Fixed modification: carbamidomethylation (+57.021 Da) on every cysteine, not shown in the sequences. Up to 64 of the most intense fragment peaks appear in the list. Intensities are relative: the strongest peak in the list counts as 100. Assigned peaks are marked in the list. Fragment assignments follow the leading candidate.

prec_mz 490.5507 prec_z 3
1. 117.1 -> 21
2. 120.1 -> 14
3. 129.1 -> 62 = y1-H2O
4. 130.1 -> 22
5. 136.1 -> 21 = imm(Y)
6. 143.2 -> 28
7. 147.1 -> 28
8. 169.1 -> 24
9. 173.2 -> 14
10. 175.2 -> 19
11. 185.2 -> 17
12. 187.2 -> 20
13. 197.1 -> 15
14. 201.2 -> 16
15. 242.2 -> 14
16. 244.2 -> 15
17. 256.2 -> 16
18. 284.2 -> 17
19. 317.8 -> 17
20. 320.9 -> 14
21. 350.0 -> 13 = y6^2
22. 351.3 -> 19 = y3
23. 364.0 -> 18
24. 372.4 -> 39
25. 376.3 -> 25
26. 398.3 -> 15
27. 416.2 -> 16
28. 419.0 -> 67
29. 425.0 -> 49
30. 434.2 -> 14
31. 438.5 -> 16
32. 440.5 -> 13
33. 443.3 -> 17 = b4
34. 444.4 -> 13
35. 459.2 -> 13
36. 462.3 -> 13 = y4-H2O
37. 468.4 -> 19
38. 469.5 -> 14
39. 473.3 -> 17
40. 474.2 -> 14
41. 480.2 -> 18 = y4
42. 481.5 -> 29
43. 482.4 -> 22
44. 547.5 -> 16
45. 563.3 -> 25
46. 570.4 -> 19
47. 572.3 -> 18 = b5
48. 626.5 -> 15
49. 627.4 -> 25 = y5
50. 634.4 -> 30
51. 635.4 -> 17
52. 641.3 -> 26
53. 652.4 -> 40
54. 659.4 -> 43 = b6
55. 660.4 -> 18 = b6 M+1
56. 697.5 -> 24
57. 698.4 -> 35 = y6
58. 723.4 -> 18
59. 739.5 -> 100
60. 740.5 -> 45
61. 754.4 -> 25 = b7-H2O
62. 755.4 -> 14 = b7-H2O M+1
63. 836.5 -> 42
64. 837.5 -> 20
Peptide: AYHAESIAM(+15.99)EGM(+15.99)K, near certain
Modifications: oxidation on M9 and oxidation on M12
Formula: C61H96N16O22S2
Theoretical neutral mass: 1468.6327 Da
Error: -1.6 ppm
Explained intensity: 22%
Cleavages seen: 7 of 12
Protein's organism: Exaiptasia diaphana

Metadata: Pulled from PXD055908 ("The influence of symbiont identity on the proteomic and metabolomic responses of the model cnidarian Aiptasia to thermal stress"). Sample origin: Exaiptasia diaphana. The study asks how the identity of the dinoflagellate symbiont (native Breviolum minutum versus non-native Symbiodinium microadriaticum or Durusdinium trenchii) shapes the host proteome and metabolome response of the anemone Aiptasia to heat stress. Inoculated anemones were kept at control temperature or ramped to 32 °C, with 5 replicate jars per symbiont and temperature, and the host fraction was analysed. The sample: material: host tissue fraction (symbionts removed). Proteins were proteolysed with trypsin. The mass spectrometer used was Orbitrap Fusion Lumos, with HCD as the fragmentation method. Fragment m/z values are accurate only to about 0.5.